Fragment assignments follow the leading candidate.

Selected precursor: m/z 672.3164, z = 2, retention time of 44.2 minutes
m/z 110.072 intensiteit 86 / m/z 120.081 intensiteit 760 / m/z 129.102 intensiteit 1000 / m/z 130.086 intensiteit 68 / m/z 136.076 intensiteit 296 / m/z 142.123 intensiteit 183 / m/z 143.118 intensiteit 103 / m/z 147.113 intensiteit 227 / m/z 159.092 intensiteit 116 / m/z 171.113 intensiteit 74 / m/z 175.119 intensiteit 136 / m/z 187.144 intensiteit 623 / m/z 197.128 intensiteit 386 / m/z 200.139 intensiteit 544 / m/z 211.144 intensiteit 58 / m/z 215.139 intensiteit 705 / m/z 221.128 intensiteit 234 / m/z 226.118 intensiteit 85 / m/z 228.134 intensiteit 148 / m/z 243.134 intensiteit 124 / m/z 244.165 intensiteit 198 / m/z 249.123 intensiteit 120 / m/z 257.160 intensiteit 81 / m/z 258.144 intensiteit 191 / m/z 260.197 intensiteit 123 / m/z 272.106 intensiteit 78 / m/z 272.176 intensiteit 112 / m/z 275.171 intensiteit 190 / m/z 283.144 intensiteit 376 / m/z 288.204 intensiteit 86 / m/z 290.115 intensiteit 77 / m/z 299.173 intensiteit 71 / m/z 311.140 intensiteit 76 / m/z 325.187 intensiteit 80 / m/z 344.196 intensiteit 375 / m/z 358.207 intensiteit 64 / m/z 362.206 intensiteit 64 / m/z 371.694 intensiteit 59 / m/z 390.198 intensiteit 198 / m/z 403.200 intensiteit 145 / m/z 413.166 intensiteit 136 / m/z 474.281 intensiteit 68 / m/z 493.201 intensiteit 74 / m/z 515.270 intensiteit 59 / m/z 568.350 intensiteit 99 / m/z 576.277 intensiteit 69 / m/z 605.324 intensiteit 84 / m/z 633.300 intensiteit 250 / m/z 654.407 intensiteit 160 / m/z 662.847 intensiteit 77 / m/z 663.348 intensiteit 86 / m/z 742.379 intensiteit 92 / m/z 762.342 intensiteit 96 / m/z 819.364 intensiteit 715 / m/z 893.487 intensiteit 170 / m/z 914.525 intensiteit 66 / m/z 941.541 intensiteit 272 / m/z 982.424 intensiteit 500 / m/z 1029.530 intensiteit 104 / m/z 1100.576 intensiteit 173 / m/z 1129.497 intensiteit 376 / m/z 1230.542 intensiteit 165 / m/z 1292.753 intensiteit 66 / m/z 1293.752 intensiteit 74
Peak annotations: y1+ 147.11, y2+ 275.17, y3+ 390.20, y4+ 576.28, y5+ 633.30, y6+ 762.34, y7+ 819.36, y8+ 982.42, y9+ 1129.50, y10+ 1230.54, b2+ 215.14, b3+ 362.21, y1-H2O+ 129.10, y1-NH3+ 130.09, y2-H2O+ 257.16, y2-NH3+ 258.14, b2-H2O+ 197.13, b3-H2O+ 344.20, a2+ 187.14, int TF-CO 221.13, int TF 249.12, int FY-CO 283.14, int FY 311.14, immonium F 120.08, immonium Y 136.08, immonium W 159.09
Proposed peptide: ITFYGEGWDQK (confidence 99%)
Mods: none | Explained intensity: 65% | Species: Psylliodes chrysocephalus

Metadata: organism=Psylliodes chrysocephalus. The study asks whether the microRNA pathway regulates obligatory summer dormancy (aestivation) in the cabbage stem flea beetle. Female adults fed dsRNA against Dicer-1 and Drosha, or control dsRNA against GFP, were sampled before aestivation (5 days) and during aestivation (15 days), with controls also at 30 days. Whole-body proteomes were compared by label-free quantification. Conditions of this sample: material: whole body, adult females (pool of 4). Proteins were proteolysed with trypsin. The peptide ions were fragmented by HCD; the mass spectrometer was Q Exactive.